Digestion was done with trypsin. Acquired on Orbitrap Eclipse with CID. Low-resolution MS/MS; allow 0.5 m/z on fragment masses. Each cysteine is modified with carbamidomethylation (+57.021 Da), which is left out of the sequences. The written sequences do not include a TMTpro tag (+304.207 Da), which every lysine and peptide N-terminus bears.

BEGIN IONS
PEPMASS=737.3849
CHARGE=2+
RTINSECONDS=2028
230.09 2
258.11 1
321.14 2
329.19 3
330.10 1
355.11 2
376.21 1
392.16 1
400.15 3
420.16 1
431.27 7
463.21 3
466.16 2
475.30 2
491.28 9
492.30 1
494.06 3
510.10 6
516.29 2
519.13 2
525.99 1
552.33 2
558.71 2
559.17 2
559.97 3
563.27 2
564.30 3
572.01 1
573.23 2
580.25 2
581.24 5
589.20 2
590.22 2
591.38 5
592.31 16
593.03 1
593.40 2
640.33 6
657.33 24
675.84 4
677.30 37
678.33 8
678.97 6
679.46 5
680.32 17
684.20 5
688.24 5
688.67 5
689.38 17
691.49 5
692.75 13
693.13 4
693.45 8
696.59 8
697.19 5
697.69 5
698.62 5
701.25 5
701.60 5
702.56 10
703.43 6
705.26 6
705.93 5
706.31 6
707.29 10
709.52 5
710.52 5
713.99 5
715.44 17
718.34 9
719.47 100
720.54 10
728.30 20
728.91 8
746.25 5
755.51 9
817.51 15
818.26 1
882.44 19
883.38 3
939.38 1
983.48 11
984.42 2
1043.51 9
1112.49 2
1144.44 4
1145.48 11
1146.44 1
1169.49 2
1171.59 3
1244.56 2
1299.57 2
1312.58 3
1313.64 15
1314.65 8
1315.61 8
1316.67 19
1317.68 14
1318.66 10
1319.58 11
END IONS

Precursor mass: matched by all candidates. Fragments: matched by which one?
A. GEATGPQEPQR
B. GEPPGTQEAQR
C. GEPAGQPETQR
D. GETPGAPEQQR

Answer: D
Totals of matched b and y ions: 11 for A, 6 for B, 6 for C and 16 for D.

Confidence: firm, 99%
Annotated peaks:
y3 431.27
y5 657.33
y5 2+ 329.19
y8 882.44
y9 983.48
y10 1112.49
b2 491.28
b3 592.31
b4 689.38
b5 746.25
b6 817.51
b8 1043.51
b9 1171.59
y5-NH3 640.33
a2 463.21
a3 564.30
b2 M+1 492.30
y8 M+1 883.38
y9 M+1 984.42